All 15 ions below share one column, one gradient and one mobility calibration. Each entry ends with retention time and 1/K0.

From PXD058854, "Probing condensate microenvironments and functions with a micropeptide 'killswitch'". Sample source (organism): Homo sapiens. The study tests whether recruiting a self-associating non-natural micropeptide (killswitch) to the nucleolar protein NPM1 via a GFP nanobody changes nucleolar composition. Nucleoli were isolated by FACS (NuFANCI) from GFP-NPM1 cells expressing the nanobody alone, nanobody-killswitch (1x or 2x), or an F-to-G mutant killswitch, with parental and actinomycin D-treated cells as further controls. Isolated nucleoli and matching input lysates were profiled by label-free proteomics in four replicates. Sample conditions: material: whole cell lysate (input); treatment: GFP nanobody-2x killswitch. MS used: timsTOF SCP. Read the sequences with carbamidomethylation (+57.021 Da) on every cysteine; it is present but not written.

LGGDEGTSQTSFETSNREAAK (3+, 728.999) RT 17.6 min; 1/K0 = 0.916
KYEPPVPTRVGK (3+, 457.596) RT 18.5 min; 1/K0 = 0.780
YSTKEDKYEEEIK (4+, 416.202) RT 15.7 min; 1/K0 = 0.749
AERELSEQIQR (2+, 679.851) RT 13.8 min; 1/K0 = 0.962
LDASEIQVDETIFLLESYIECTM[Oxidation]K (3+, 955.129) RT 63.9 min; 1/K0 = 1.144
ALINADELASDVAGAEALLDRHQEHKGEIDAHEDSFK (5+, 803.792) RT 50.8 min; 1/K0 = 1.008
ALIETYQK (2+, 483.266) RT 21.4 min; 1/K0 = 0.821
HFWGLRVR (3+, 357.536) RT 26.8 min; 1/K0 = 0.691
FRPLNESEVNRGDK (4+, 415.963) RT 17.2 min; 1/K0 = 0.745
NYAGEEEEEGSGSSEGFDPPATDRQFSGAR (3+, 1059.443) RT 28.3 min; 1/K0 = 1.024
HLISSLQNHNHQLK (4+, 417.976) RT 16.3 min; 1/K0 = 0.710
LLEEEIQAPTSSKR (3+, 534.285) RT 25.5 min; 1/K0 = 0.832
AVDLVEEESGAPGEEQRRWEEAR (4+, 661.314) RT 29.7 min; 1/K0 = 0.912
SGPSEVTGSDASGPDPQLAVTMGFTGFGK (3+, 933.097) RT 50.3 min; 1/K0 = 1.104
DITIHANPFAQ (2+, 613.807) RT 38.6 min; 1/K0 = 0.888